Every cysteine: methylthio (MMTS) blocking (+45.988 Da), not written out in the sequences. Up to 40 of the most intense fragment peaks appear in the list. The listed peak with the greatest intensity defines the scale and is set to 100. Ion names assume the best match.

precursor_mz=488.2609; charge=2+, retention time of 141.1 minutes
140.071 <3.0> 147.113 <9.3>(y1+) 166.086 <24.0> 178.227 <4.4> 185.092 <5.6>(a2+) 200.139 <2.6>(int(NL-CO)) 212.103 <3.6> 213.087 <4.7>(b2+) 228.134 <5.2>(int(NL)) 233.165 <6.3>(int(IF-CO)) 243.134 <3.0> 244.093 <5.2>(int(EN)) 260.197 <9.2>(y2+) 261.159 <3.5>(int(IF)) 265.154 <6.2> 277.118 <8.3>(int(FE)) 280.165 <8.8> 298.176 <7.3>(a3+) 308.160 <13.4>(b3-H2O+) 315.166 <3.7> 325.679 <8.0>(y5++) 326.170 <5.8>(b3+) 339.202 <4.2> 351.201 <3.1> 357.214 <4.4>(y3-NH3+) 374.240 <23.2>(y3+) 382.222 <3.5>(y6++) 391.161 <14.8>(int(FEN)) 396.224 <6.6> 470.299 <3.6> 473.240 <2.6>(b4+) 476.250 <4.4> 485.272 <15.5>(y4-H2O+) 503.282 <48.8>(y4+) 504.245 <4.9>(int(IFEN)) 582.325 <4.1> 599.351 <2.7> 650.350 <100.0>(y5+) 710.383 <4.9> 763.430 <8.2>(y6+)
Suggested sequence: (pyro)-QTIFENLK (99%)
Modifications: cyclisation to pyroglutamate on the N-terminus | Molecular formula: C45H70N10O14 | Error: -0.1 ppm | Share of listed intensity explained: 78% | Bond coverage: 6 of 7 | Source protein: Histone deacetylase 3 (Hdac3, O88895) | Species: Mus musculus | Neutral mass: 974.507 Da | Order not fixed by the main ion series: Q1-T2

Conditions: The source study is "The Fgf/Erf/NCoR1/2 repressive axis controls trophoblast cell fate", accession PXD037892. Organism(s): Mus musculus. Sample conditions: strain: TSGFP trophoblast stem cell line; material: trophoblast stem cells; genotype: Tbl1x-3xFlag overexpression; treatment: PD0325901; dose: 3 µM; extract: anti-FLAG co-immunoprecipitation of nuclear extract, on-bead digest; method: Orbitrap Fusion Lumos. Proteins were subjected to digestion with trypsin. Fragment ions were generated by HCD.